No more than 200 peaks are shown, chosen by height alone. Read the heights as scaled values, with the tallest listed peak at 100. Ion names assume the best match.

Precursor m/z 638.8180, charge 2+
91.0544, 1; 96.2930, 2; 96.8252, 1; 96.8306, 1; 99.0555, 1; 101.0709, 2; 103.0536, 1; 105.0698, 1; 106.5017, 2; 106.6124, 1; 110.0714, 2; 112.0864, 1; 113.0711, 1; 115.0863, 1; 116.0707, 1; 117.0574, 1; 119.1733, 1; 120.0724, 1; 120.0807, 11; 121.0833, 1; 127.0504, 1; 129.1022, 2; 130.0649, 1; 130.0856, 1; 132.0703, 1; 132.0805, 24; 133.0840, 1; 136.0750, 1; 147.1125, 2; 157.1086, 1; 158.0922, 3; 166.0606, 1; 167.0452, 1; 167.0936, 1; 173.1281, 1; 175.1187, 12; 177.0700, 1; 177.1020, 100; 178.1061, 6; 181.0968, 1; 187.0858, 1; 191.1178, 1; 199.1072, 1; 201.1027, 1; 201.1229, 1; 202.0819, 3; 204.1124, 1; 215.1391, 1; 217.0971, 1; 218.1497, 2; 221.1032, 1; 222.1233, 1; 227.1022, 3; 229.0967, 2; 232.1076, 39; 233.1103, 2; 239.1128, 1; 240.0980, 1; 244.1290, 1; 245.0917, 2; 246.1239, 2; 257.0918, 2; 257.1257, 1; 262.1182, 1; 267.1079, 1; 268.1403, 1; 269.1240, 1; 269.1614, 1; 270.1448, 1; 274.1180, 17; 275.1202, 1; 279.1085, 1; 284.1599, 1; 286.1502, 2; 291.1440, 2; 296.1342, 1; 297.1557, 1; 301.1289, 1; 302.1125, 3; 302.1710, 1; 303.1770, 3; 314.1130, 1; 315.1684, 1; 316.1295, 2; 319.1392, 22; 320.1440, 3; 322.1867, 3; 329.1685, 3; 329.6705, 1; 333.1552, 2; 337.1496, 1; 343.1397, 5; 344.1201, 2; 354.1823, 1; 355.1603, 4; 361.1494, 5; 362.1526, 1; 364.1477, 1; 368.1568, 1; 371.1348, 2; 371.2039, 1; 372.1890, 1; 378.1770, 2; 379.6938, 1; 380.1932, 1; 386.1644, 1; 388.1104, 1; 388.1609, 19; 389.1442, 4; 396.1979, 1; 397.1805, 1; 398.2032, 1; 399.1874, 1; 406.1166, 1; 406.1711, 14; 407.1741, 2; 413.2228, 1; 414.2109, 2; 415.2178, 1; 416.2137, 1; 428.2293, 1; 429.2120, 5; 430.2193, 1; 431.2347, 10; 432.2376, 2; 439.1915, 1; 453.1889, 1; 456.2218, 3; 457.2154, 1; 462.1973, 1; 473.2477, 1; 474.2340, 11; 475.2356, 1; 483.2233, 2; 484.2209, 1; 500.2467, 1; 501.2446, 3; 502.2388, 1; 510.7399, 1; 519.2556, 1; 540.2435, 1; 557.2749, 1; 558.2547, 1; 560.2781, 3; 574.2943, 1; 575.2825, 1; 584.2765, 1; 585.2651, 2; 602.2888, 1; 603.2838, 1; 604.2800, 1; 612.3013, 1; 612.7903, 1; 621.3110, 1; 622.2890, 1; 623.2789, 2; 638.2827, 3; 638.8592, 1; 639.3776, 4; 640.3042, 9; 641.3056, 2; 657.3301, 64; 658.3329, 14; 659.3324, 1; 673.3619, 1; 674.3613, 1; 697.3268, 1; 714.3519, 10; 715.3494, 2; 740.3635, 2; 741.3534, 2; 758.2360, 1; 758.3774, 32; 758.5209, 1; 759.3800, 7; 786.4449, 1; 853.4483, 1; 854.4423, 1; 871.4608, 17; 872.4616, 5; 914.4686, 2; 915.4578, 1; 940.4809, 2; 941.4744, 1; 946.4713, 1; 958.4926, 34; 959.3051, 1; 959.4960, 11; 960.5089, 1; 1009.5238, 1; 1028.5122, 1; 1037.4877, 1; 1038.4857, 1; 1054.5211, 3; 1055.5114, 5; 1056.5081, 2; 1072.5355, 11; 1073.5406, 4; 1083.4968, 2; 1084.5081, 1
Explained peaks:
ion	m/z
y1 +R	175.1187
y2 +Q	303.1770
y3 +Q	431.2347
y4 +E	560.2781
y5 +P	657.3301
y5++	329.1685
y6 +T	758.3774
y6++	379.6938
y7 +L	871.4608
y8 +S	958.4926
y9 +N	1072.5355
b2 +[Carbamidomethyl]-FN	319.1392
b3 +S	406.1711
b4 +L	519.2556
y1-H2O	157.1086
y1-NH3	158.0922
y2-NH3	286.1502
y3-H2O	413.2228
y3-NH3	414.2109
y6-H2O	740.3635
y6-NH3	741.3534
y7-H2O	853.4483
y7-NH3	854.4423
y8-H2O	940.4809
y9-H2O	1054.5211
y9-NH3	1055.5114
b2-H2O	301.1289
b2-NH3	302.1125
b3-H2O	388.1609
b3-NH3	389.1442
b4-H2O	501.2446
b5-H2O	602.2888
a1	177.1020
a2	291.1440
a3	378.1770
internal SL-CO	173.1281
internal TP-H2O	181.0968
internal TP	199.1072
internal SL	201.1229
internal NS	202.0819
internal LT	215.1391
internal PE	227.1022
internal QQ	257.1257
internal SLT-H2O	284.1599
internal SLT	302.1710
internal PEQ-H2O	337.1496
internal PEQ	355.1603
internal EQQ-H2O	368.1568
internal EQQ	386.1644
internal NSLT	416.2137
Q immonium	101.0709
R-NH3 immonium	112.0864
F immonium	120.0807
F immonium isotope	121.0833
a1 isotope	178.1061
b2 isotope	320.1440
y5++ isotope	329.6705
b3 isotope	407.1741
y3-NH3 isotope	415.2178
y3 isotope	432.2376
y5 isotope	658.3329
y5 2nd isotope	659.3324
y6 isotope	759.3800
y7 isotope	872.4616
y8 isotope	959.4960
y9-NH3 isotope	1056.5081
y9 isotope	1073.5406
First choice: [Carbamidomethyl]-FNSLTPEQQR [85%]
Modified residues: carbamidomethylation on the N-terminus; Elemental formula: C54H85N17O19; Calculated mass: 1275.6208 Da; Precursor error: +0.5 ppm; Bond coverage: 9 of 9; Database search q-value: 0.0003; Protein: Autonomous glycyl radical cofactor (grcA, P68067); Neutral mass: 1275.621 Da

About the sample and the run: The biological material was derived from Escherichia coli. The proteins underwent trypsin digestion. Data were collected with HCD fragmentation on Q Exactive.